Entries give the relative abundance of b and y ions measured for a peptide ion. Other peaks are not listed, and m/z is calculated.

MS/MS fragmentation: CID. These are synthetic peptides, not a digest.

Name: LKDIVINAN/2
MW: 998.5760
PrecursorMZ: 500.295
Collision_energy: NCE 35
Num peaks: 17
204.0979 9 y2
242.1863 6 b2
318.1408 46 y3
357.2133 4 b3
398.7500 5 b7++
431.2249 66 y4
434.2686 4 b8++
443.7533 12 y8++
470.2973 33 b4
530.2933 31 y5
569.3657 78 b5
643.3774 2 y6
682.4498 100 b6
758.4043 8 y7
796.4927 15 b7
867.5298 26 b8
886.4993 2 y8

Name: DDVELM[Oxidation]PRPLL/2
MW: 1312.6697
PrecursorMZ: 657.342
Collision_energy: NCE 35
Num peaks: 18
330.1296 5 b3
342.2387 8 y3
371.7177 1 y6++
459.1722 8 b4
492.7810 1 y8++
498.3398 3 y4
535.2527 3 b9++
542.3152 12 y9++
572.2562 15 b5
591.7948 11 b10++
595.3926 100 y5
599.8287 4 y10++
719.2916 63 b6
742.4280 31 y6
855.5121 19 y7
972.4455 14 b8
984.5547 13 y8
1069.4983 1 b9

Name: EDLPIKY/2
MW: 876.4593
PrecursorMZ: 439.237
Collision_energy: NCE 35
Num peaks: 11
182.0812 18 y1
245.0768 3 b2
260.6601 15 y4++
310.1761 32 y2
317.2021 3 y5++
358.1609 6 b3
423.2602 9 y3
520.3130 100 y4
568.2977 6 b5
633.3970 5 y5
696.3926 6 b6